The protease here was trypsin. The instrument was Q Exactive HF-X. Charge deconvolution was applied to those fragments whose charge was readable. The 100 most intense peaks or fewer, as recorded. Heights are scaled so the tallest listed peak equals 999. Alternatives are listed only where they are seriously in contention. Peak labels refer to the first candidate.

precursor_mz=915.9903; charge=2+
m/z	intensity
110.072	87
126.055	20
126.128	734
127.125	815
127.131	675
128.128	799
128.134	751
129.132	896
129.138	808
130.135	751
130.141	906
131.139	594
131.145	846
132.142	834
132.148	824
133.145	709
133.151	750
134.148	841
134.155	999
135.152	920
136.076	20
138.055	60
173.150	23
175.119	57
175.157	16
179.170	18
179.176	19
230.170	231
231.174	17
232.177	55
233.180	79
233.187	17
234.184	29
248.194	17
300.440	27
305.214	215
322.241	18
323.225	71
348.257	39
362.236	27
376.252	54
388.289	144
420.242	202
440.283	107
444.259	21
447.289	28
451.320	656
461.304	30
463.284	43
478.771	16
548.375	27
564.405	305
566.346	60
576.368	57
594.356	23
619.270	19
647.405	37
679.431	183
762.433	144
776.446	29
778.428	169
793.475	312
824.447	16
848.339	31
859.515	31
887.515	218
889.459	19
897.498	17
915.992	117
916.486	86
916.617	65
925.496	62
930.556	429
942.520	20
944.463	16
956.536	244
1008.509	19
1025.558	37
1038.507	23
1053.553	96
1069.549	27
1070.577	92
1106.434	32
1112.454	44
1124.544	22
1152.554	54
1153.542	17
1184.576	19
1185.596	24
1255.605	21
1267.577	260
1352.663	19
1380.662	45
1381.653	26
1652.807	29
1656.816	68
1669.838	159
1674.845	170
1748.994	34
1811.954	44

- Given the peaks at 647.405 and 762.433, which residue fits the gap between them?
  A difference of 115.028 is observed; it matches aspartate (D), residue mass 115.027.

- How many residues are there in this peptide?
  Peptide length = 11 residues.

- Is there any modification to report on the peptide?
  Yep: a TMTpro tag on the N-terminus and a TMTpro tag on K11.

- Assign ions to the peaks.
  451.320 y1 +K[+304.2071]; 566.346 y2 +D; 778.428 y4 +PD; 1069.549 y6 +YQ; 1184.576 y7 +D; 1255.605 y8 +A; 362.236 b1 +[+304.2071]-G; 463.284 b2 +T; 576.368 b3 +I; 647.405 b4 +A; 762.433 b5 +D; 925.496 b6 +Y; 1053.553 b7 +Q; 1380.662 b10 +PDD; 889.459 y5-NH3; 548.375 a3; 897.498 a6; 1025.558 a7; 1352.663 a10; 915.992 parent++; 136.076 imm. Y; 305.214 tag ion; 126.128 tag reporter; 127.125 tag reporter; 127.131 tag reporter; 128.128 tag reporter; 128.134 tag reporter; 129.132 tag reporter; 129.138 tag reporter; 130.135 tag reporter; 130.141 tag reporter; 131.139 tag reporter; 131.145 tag reporter; 132.142 tag reporter; 132.148 tag reporter; 133.145 tag reporter; 133.151 tag reporter; 134.148 tag reporter; 134.155 tag reporter; 135.152 tag reporter; 916.486 parent++ iso1

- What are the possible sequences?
  [+304.2071]-GTIADYQPDDK[+304.2071]
Chance of being right: 0.99

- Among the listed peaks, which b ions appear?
  b1, b2, b3, b4, b5, b6, b7 and b10.